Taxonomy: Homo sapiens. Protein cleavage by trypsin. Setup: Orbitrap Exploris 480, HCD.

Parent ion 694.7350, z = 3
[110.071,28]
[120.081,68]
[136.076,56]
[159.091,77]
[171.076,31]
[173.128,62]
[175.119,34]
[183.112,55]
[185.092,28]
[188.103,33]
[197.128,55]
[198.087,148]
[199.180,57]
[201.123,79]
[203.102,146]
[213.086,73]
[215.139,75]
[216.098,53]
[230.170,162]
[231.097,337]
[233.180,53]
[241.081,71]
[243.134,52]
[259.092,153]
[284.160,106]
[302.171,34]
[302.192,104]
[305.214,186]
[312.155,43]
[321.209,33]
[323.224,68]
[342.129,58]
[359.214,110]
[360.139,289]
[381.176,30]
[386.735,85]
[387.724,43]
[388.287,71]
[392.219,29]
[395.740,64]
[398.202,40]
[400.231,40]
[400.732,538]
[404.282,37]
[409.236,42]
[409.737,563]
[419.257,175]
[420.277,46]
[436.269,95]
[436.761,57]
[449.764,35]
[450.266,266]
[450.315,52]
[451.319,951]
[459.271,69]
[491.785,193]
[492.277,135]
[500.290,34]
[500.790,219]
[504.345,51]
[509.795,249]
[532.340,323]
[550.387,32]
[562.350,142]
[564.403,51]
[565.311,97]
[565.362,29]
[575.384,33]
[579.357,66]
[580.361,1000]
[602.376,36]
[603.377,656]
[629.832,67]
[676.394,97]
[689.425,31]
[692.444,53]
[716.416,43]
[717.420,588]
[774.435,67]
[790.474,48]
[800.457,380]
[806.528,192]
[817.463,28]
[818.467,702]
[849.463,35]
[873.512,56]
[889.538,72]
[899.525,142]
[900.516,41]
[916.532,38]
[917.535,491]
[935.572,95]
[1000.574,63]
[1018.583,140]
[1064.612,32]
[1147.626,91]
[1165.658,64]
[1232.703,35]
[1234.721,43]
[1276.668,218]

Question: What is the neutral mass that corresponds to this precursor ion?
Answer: Computed: 2081.183 Da. Method: (m/z − 1.00728) × 3.

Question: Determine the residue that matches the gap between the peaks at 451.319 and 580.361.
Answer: They sit 129.042 apart, and that matches glutamate (E) (residue mass 129.043).

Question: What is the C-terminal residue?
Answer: K (lysine).

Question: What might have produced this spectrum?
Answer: {"[TMTpro]-NLANTVTEEILEK[TMTpro]": "99%"}

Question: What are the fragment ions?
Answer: 451.319 is y1 | 580.361 is y2 | 806.528 is y4 | 935.572 is y5 | 1064.612 is y6 | 1165.658 is y7 | 419.257 is b1 | 532.340 is b2 | 603.377 is b3 | 717.420 is b4 | 818.467 is b5 | 917.535 is b6 | 1018.583 is b7 | 1147.626 is b8 | 1276.668 is b9 | 562.350 is y2-H2O | 800.457 is b5-H2O | 899.525 is b6-H2O | 900.516 is b6-NH3 | 1000.574 is b7-H2O | 504.345 is a2 | 575.384 is a3 | 689.425 is a4 | 790.474 is a5 | 889.538 is a6 | 173.128 is internal-TV-CO | 183.112 is internal-TV-H2O | 188.103 is internal-NT-CO | 198.087 is internal-NT-H2O | 201.123 is internal-TV | 203.102 is internal-TE-CO | 213.086 is internal-TE-H2O | 215.139 is internal-EI-CO | 216.098 is internal-NT | 231.097 is internal-TE | 241.081 is internal-EE-H2O | 243.134 is internal-EI | 259.092 is internal-EE | 284.160 is internal-TVT-H2O | 302.171 is internal-TVT | 342.129 is internal-TEE-H2O | 360.139 is internal-TEE | 305.214 is cleaved tag

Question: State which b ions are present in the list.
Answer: b1, b2, b3, b4, b5, b6, b7, b8 and b9.

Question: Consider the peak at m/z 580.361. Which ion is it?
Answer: The peak at m/z 580.361 is assigned to y2, which represents the last 2 residues (EK), charge 1+.